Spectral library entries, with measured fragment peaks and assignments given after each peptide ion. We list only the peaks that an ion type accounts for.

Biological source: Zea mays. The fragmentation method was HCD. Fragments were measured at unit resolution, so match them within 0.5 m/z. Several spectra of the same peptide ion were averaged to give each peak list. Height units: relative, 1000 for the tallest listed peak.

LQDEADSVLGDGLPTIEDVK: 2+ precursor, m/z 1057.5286
1442.90 107 [y_14]
1356.87 104 [y_13 M+1]
1355.91 105 [y_13]
1257.78 438 [y_12 M+1]
1256.76 499 [y_12]
1144.64 332 [y_11 M+1]
1143.64 564 [y_11]
972.65 188 [y_9 M+1]
971.62 316 [y_9]
802.55 371 [y_7 M+1]
801.56 1000 [y_7]
783.53 102 [y_7-H2O]
672.39 89 [b_6]
655.41 151 [b_6-NH3]
603.43 115 [y_5]
557.33 139 [b_5]
490.39 223 [y_4]
486.34 117 [b_4]
472.28 96 [y_4-H2O]
361.27 114 [y_3]
357.21 175 [b_3]
343.32 146 [y_3-H2O]
242.17 189 [b_2]
229.20 262 [y_2-NH3]
147.17 115 [y_1]
Match probability: 99%